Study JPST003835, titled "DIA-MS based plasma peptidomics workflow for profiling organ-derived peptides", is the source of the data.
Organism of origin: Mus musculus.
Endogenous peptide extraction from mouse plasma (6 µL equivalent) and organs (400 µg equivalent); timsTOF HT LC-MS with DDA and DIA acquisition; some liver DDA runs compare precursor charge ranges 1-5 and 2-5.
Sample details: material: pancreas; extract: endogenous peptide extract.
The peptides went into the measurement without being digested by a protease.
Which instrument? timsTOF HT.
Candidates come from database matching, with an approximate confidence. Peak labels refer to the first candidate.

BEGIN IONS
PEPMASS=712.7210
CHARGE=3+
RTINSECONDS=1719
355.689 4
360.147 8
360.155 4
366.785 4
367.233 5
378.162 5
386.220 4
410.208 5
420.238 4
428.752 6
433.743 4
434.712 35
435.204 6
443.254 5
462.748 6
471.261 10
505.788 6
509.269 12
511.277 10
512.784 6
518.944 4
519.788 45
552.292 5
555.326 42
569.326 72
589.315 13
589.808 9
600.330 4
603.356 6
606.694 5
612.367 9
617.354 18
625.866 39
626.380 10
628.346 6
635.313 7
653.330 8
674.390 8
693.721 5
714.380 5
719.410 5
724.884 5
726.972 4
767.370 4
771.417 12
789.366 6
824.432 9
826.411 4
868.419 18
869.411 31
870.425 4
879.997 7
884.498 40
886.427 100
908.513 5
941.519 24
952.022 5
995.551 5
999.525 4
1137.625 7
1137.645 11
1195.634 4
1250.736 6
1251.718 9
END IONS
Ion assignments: 378.162: y4 | 789.366: y8 | 886.427: y9 +P | 999.525: y10 +L | 1195.634: y12 +PV | 771.417: b7 | 884.498: b8 +L | 941.519: b9 +G | 471.261: b9++ | 519.788: b10++ +P | 1137.645: b11 +V | 569.326: b11++ | 1250.736: b12 +L | 625.866: b12++ | 674.390: b13++ +P | 879.997: b17++ | 908.513: b18++ +G | 952.022: b19++ +S | 360.147: y4-H2O | 868.419: y9-H2O | 869.411: y9-NH3 | 433.743: b8-H2O++ | 462.748: b9-NH3++ | 511.277: b10-NH3++ | 617.354: b12-NH3++ | 367.233: internal-LGPV | 509.269: internal-PPTNV
First choice: LVRSSNNLGPVLPPTNVGSNT
P(correct): 0.99
Other candidates: nothing close
PTMs: none
Chemical formula: C91H154N28O31
Theoretical neutral mass: 2135.1335 Da
Bond coverage: 10 of 20
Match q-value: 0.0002
Source protein: Islet amyloid polypeptide (Iapp, P12968)
Location: 53-73
Species: Mus musculus